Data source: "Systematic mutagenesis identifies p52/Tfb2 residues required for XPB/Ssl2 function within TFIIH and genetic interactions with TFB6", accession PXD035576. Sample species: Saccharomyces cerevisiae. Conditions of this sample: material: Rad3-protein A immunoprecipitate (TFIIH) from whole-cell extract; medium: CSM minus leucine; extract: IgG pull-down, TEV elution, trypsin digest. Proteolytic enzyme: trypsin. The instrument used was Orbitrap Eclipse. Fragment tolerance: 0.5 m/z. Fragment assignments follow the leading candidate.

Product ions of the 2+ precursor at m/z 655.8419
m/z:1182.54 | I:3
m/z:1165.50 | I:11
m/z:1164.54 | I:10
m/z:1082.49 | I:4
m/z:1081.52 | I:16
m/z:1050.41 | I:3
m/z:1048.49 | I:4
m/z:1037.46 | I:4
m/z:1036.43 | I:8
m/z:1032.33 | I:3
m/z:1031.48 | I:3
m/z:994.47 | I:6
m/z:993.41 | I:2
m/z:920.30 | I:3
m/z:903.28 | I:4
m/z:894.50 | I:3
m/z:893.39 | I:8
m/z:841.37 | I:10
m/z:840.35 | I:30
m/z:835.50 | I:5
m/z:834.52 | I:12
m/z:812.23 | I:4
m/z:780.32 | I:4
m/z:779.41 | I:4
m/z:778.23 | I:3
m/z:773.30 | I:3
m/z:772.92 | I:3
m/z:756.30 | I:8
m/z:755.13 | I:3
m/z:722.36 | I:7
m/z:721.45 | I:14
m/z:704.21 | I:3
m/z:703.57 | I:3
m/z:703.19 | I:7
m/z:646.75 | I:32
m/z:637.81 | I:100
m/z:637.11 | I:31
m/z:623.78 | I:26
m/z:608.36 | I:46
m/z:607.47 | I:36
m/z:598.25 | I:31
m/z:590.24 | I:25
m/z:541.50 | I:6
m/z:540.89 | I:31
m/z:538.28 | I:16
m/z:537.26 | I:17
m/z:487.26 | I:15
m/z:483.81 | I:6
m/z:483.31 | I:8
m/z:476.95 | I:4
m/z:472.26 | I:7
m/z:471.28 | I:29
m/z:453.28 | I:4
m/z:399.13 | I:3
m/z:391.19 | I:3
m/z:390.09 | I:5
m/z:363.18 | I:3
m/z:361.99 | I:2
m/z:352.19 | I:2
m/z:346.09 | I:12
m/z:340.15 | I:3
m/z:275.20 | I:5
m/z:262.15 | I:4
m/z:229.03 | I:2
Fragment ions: 275.20 [y2], 471.28 [y4], 608.36 [y5], 721.45 [y6], 834.52 [y7], 483.31 [y8 2+], 540.89 [y9 2+], 598.25 [y10 2+], 346.09 [b3], 590.24 [b5], 703.19 [b6], 840.35 [b7], 1036.43 [b9], 1164.54 [b10], 453.28 [y4-H2O], 646.75 [prec-H2O 2+], 472.26 [y4 isotope], 722.36 [y6 isotope], 835.50 [y7 isotope], 841.37 [b7 isotope], 1037.46 [b9 isotope]
Top hit: DDDMLLHPVKK (99%)
Mass error: -0.6 ppm
Matched intensity: 46%
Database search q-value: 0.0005
Protein's organism: Saccharomyces cerevisiae
Precursor neutral mass: 1309.669 Da
Order not fixed by the main ion series: P8-V9